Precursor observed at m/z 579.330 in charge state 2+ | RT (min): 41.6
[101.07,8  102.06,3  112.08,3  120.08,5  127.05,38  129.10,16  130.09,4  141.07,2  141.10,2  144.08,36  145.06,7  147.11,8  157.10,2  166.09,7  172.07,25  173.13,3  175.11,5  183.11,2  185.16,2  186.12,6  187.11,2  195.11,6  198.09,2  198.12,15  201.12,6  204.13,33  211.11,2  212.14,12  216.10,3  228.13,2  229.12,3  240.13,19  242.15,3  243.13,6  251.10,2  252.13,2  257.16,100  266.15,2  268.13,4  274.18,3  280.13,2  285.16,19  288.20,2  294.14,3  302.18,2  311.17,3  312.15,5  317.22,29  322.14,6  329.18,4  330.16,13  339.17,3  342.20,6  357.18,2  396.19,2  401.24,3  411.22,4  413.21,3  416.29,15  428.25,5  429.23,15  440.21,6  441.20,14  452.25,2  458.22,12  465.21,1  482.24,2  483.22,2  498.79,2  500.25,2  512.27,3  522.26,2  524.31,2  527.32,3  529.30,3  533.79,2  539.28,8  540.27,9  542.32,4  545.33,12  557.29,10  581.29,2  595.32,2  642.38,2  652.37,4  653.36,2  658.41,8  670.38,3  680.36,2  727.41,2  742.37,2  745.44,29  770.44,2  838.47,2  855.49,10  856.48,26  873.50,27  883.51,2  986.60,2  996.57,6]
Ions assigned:
  147.11 y1 +K
  204.13 y2 +G
  317.22 y3 +I
  416.29 y4 +V
  545.33 y5 +E
  658.41 y6 +L
  745.44 y7 +S
  873.50 y8 +Q
  172.07 b1 +[Carbamidomethyl]-N
  285.16 b2 +I
  413.21 b3 +Q
  500.25 b4 +S
  742.37 b6 +LE
  129.10 y1-H2O
  130.09 y1-NH3
  186.12 y2-H2O
  187.11 y2-NH3
  527.32 y5-H2O
  855.49 y8-H2O
  856.48 y8-NH3
  428.25 y8-H2O^2+
  268.13 b2-NH3
  396.19 b3-NH3
  482.24 b4-H2O
  483.22 b4-NH3
  595.32 b5-H2O
  144.08 a1
  257.16 a2
  173.13 int SL-CO
  183.11 int SL-H2O
  198.09 int QS-H2O
  201.12 int SL
  211.11 int EV-H2O
  216.10 int QS
  229.12 int EV
  242.15 int IQ
  243.13 int LE
  311.17 int IQS-H2O
  312.15 int SLE-H2O
  329.18 int IQS
  330.16 int SLE
  342.20 int LEV
  429.23 int SLEV
  458.22 int QSLE
  101.07 immonium Q
  102.06 immonium E
Candidate: [Carbamidomethyl]-NIQSLEVIGK
Reliability: probable
Monoisotopic mass: 1156.6452 Da
Explained intensity: 67%
Cleavages seen: 9 of 9
Protein: Platelet basic protein (PPBP, P02775)
Protein positions: 76-85
Taxon: Homo sapiens
Neutral mass: 1156.645 Da

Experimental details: In terms of species, the sample is from Homo sapiens. Tumor tissue lysate precleared on Protein G beads, immunoprecipitated with antibody-conjugated beads against ANXA2, complex separated by SDS-PAGE, trypsin digested; LC-MS/MS on Q Exactive Orbitrap, analyzed in Proteome Discoverer. Sample conditions: material: brain tumor tissue lysate; treatment: immunoprecipitation with anti-ANXA2 antibody; extract: ANXA2 immunoprecipitate, SDS-PAGE separated. Digestion of the proteins employed trypsin. Mass spectrometer: Q Exactive. Fragmentation method: HCD.